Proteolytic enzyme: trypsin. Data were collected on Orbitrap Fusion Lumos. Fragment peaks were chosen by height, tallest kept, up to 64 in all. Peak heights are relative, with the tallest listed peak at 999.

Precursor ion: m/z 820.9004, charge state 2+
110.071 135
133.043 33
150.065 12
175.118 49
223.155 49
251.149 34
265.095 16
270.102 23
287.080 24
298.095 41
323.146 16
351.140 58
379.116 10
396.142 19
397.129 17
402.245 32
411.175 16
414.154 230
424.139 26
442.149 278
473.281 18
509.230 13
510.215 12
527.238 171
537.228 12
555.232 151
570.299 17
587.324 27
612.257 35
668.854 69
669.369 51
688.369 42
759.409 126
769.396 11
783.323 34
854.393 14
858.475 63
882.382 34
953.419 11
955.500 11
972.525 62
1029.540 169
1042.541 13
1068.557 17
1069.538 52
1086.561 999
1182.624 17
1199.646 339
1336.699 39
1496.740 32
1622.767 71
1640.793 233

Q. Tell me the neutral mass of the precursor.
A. The calculation (m/z − 1.00728) × 2 returns 1639.786 Da.

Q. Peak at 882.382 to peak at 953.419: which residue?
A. The step is 71.037; alanine (A) has residue mass 71.037 and matches it.

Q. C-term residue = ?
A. R = arginine.

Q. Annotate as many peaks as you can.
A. 110.071 is H immonium, 133.043 is C(cam) immonium, 175.118 is y1, 223.155 is internal HI-28, 251.149 is internal HI, 270.102 is internal C[+57.0215]H-28, 287.080 is b3-18, 298.095 is internal C[+57.0215]H, 402.245 is y4, 414.154 is a4, 424.139 is b4-18, 442.149 is b4, 473.281 is y5, 527.238 is a5, 555.232 is b5, 570.299 is y6-17, 587.324 is y6, 612.257 is b6, 668.854 is y14(2+), 688.369 is y7, 759.409 is y8, 783.323 is b8, 854.393 is a9, 858.475 is y9, 882.382 is b9, 953.419 is b10, 955.500 is y10-17, 972.525 is y10, 1029.540 is y11, 1068.557 is y12-18, 1069.538 is y12-17, 1086.561 is y12, 1182.624 is y13-17, 1199.646 is y13, 1336.699 is y14, 1496.740 is y15, 1640.793 is p

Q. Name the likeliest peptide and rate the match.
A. GSC[+57.0215]HIGGNVATNAGGLR
Conf.: 0.99

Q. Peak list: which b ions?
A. b4, b5, b6, b8, b9 and b10.

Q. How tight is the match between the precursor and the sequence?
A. Against the calculated m/z of 820.8997, the error is +0.8 ppm.